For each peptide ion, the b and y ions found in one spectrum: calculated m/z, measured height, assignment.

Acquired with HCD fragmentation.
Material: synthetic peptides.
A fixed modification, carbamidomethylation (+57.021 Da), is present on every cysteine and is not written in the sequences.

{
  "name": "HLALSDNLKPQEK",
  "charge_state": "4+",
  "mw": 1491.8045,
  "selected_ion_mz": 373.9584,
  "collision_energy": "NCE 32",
  "peak_list": [[147.113, 245, "y_1+"], [251.150, 846, "b_2+"], [261.655, 10, "b_5++"], [276.155, 153, "y_2+"], [286.168, 20, "y_7+++"], [315.184, 61, "y_5++"], [322.187, 897, "b_3+"], [371.727, 41, "y_6++"], [404.214, 51, "y_3+"], [428.748, 102, "y_7++"], [435.271, 306, "b_4+"], [486.261, 71, "y_8++"], [501.267, 999, "y_4+"], [522.303, 41, "b_5+"], [529.777, 61, "y_9++"], [629.362, 245, "y_5+"], [637.330, 31, "b_6+"], [742.446, 51, "y_6+"], [856.489, 20, "y_7+"]]
}

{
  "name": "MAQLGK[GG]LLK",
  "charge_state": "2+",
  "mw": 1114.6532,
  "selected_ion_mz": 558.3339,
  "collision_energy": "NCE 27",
  "peak_list": [[147.113, 320, "y_1+"], [203.085, 290, "b_2+"], [260.197, 90, "y_2+"], [331.143, 619, "b_3+"], [373.281, 70, "y_3+"], [444.228, 90, "b_4+"], [457.295, 190, "y_7++"], [492.814, 190, "y_8++"], [615.419, 110, "y_4+"], [672.440, 999, "y_5+"], [743.387, 40, "b_6+"], [785.524, 879, "y_6+"], [856.471, 100, "b_7+"], [913.583, 519, "y_7+"], [969.555, 150, "b_8+"], [984.620, 310, "y_8+"]]
}

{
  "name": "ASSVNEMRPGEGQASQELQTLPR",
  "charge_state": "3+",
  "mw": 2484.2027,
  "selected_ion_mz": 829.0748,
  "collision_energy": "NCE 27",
  "peak_list": [[159.076, 86, "b_2+"], [175.119, 49, "y_1+"], [246.108, 37, "b_3+"], [272.172, 542, "y_2+"], [345.177, 62, "b_4+"], [385.256, 160, "y_3+"], [459.220, 49, "b_5+"], [486.303, 321, "y_4+"], [492.777, 25, "y_8++"], [536.293, 37, "y_9++"], [588.262, 62, "b_6+"], [608.275, 12, "b_12++"], [614.362, 333, "y_5+"], [635.841, 25, "y_11++"], [672.304, 111, "b_13++"], [707.823, 148, "b_14++"], [727.446, 333, "y_6+"], [751.339, 74, "b_15++"], [805.910, 530, "y_15++"], [815.368, 49, "b_16++"], [856.489, 321, "y_7+"], [875.404, 506, "b_8+"], [879.889, 111, "b_17++"], [883.961, 284, "y_16++"], [936.431, 25, "b_18++"], [949.481, 419, "y_17++"], [972.457, 12, "b_9+"], [984.547, 222, "y_8+"], [1000.461, 74, "b_19++"], [1014.002, 247, "y_18++"], [1029.478, 25, "b_10+"], [1050.984, 25, "b_20++"], [1071.024, 999, "y_19++"], [1107.526, 25, "b_21++"], [1120.558, 173, "y_20++"], [1142.616, 185, "y_10+"], [1156.053, 25, "b_22++"], [1158.521, 74, "b_11+"], [1164.074, 185, "y_21++"], [1215.542, 49, "b_12+"], [1327.696, 62, "y_12+"], [1343.601, 74, "b_13+"], [1414.638, 86, "b_14+"], [1501.670, 37, "b_15+"]]
}

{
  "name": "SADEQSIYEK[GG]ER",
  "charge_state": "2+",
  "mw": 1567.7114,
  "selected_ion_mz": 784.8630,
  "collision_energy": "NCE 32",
  "peak_list": [[159.076, 180, "b_2+"], [175.119, 140, "y_1+"], [274.103, 370, "b_3+"], [304.162, 90, "y_2+"], [403.146, 170, "b_4+"], [531.205, 50, "b_5+"], [546.299, 230, "y_3+"], [618.237, 50, "b_6+"], [675.342, 310, "y_4+"], [838.405, 999, "y_5+"], [951.489, 370, "y_6+"], [1038.521, 819, "y_7+"], [1166.580, 240, "y_8+"], [1295.623, 60, "y_9+"], [1410.650, 50, "y_10+"]]
}

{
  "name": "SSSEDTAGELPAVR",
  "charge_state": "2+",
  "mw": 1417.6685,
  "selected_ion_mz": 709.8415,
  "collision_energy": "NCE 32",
  "peak_list": [[175.071, 90, "b_2+"], [175.119, 110, "y_1+"], [262.103, 30, "b_3+"], [274.187, 20, "y_2+"], [345.224, 30, "y_3+"], [391.146, 30, "b_4+"], [442.277, 579, "y_4+"], [506.173, 40, "b_5+"], [555.361, 380, "y_5+"], [607.221, 30, "b_6+"], [678.258, 20, "b_7+"], [684.404, 140, "y_6+"], [741.425, 999, "y_7+"], [812.462, 619, "y_8+"], [913.510, 440, "y_9+"], [1028.537, 430, "y_10+"], [1157.580, 120, "y_11+"], [1244.612, 80, "y_12+"]]
}

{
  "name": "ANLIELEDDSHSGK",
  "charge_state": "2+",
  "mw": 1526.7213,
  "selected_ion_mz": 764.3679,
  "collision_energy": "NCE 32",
  "peak_list": [[147.113, 20, "y_1+"], [186.087, 999, "b_2+"], [204.134, 40, "y_2+"], [291.166, 110, "y_3+"], [299.171, 889, "b_3+"], [412.255, 90, "b_4+"], [428.225, 160, "y_4+"], [494.223, 20, "y_9++"], [515.257, 170, "y_5+"], [541.298, 70, "b_5+"], [558.744, 20, "y_10++"], [615.286, 50, "y_11++"], [630.284, 120, "y_6+"], [654.382, 20, "b_6+"], [671.828, 30, "y_12++"], [745.311, 160, "y_7+"], [874.354, 300, "y_8+"], [987.438, 370, "y_9+"], [1116.480, 619, "y_10+"], [1229.564, 240, "y_11+"], [1342.649, 40, "y_12+"]]
}

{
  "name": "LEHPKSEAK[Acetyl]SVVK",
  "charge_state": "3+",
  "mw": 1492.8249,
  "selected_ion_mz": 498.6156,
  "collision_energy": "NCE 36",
  "peak_list": [[147.113, 999, "y_1+"], [173.128, 190, "y_3++"], [243.134, 260, "b_2+"], [246.181, 420, "y_2+"], [345.250, 50, "y_3+"], [380.193, 529, "b_3+"], [432.282, 330, "y_4+"], [509.301, 280, "y_9++"], [557.827, 949, "y_10++"], [575.299, 60, "b_10++"], [602.387, 310, "y_5+"], [626.356, 320, "y_11++"], [673.424, 340, "y_6+"], [690.878, 140, "y_12++"], [802.467, 170, "y_7+"], [889.499, 729, "y_8+"], [1017.594, 230, "y_9+"], [1114.647, 430, "y_10+"]]
}